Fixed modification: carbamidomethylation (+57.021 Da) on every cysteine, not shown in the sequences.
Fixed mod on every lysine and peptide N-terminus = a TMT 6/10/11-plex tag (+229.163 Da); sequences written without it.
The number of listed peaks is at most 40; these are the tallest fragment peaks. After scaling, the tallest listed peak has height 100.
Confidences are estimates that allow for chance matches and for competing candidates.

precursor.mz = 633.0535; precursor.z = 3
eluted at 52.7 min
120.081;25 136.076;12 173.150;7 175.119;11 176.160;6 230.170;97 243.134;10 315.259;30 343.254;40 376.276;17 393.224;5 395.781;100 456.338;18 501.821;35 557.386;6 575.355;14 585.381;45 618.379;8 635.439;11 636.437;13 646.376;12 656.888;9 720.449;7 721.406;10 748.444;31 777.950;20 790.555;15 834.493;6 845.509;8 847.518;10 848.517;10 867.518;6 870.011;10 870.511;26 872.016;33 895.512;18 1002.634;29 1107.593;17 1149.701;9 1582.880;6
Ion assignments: 376.276 (y1), 790.555 (y3), 395.781 (y3²⁺), 1002.634 (y5), 501.821 (y5²⁺), 1149.701 (y6), 575.355 (y6²⁺), 656.888 (y7²⁺), 721.406 (y8²⁺), 777.950 (y9²⁺), 343.254 (b1), 456.338 (b2), 585.381 (b3), 748.444 (b4), 895.512 (b5), 1107.593 (b7), 315.259 (a1), 557.386 (a3), 720.449 (a4), 867.518 (a5), 243.134 (internal LE), 120.081 (imm(F)), 136.076 (imm(Y)), 230.170 (whole tag)
Sequences that fit:
  ILEYFPN[+0.9840]GKK: almost certain
PTMs: deamidation on N7; Molecular formula: C82[13C]12H148N15[15N]3O22; Error: +3.0 ppm; Share of listed intensity explained: 77%; Bonds covered: 7 of 9; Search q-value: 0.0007; From protein: CD48 antigen (Cd48, P10252); Species: Rattus norvegicus; Neutral mass: 1896.139 Da; Order not shown by the fragments: P6-N7, G8-K9

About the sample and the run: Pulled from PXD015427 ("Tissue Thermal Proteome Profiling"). Organism(s): Rattus norvegicus. The digest was prepared with trypsin. The fragmentation method was HCD, and the measurements were made on Q Exactive.